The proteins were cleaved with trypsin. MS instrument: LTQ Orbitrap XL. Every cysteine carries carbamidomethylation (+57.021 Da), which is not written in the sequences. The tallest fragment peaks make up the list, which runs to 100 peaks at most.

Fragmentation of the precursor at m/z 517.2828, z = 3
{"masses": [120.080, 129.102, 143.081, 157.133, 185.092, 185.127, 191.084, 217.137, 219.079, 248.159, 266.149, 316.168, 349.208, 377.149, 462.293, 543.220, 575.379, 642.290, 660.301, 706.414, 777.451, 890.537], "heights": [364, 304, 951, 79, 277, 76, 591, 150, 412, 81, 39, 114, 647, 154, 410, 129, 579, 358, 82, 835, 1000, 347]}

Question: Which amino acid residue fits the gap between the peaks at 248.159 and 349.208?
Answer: Measured gap 101.049 versus residue mass 101.048: a match to threonine (T).

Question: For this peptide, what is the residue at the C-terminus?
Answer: K = lysine.

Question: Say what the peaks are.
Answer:
| m/z | ion |
|---|---|
| 248.159 | y2 +TK |
| 349.208 | y3 +T |
| 462.293 | y4 +L |
| 575.379 | y5 +L |
| 706.414 | y6 +M |
| 777.451 | y7 +A |
| 890.537 | y8 +L |
| 219.079 | b2 +SM |
| 377.149 | b4 +AS |
| 660.301 | b7 +PSV |
| 129.102 | y1-H2O |
| 543.220 | b6-H2O |
| 642.290 | b7-H2O |
| 191.084 | a2 |
| 157.133 | internal LA-CO |
| 185.092 | internal SP |
| 185.127 | internal LA |
| 316.168 | internal LAM |

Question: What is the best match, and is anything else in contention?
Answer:
- SMASPSVLAMLLTTK (prob. 99%)

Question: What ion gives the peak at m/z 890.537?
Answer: That's y8 at m/z 890.537, in other words the last 8 residues (LAMLLTTK), charge 1+.